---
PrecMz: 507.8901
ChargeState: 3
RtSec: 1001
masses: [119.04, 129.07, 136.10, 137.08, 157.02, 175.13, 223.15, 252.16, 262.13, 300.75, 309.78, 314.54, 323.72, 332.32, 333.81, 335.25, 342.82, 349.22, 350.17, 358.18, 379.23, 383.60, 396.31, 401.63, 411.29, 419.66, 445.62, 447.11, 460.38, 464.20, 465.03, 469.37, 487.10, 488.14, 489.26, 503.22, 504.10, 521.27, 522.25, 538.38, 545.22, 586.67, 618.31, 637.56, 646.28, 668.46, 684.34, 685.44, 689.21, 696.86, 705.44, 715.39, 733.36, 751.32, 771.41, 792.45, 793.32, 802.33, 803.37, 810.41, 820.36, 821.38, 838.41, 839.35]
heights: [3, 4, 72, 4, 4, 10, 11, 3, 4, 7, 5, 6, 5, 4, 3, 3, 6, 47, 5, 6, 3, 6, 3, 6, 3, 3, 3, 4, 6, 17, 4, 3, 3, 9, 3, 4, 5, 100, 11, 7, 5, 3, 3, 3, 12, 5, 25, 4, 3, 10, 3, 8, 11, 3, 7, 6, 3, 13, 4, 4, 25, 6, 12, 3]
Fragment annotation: 175.13 -> y_1; 262.13 -> y_2; 349.22 -> y_3; 464.20 -> y_4; 521.27 -> y_5; 684.34 -> y_6; 771.41 -> y_7; 696.86 -> y_13(2+); 751.32 -> b_7; 838.41 -> b_8; 646.28 -> b_6-H2O; 733.36 -> b_7-H2O; 820.36 -> b_8-H2O; 136.10 -> imm(Y); 350.17 -> y_3 iso1; 465.03 -> y_4 iso1; 522.25 -> y_5 iso1; 685.44 -> y_6 iso1; 839.35 -> b_8 iso1
Possible peptides: {"EAYRGSSSYGDSSR": 0.99}
Theoretical neutral mass: 1520.6492 Da
Bond coverage: 8 of 13
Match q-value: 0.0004
Stretches of unproven order: A2-S7

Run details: The study's record names Rhizobium sp. Leaf68 and Sphingomonas sp. Leaf257. The digesting enzyme was trypsin. Instrument: Orbitrap Fusion, HCD. Fragment m/z values are accurate only to about 0.5.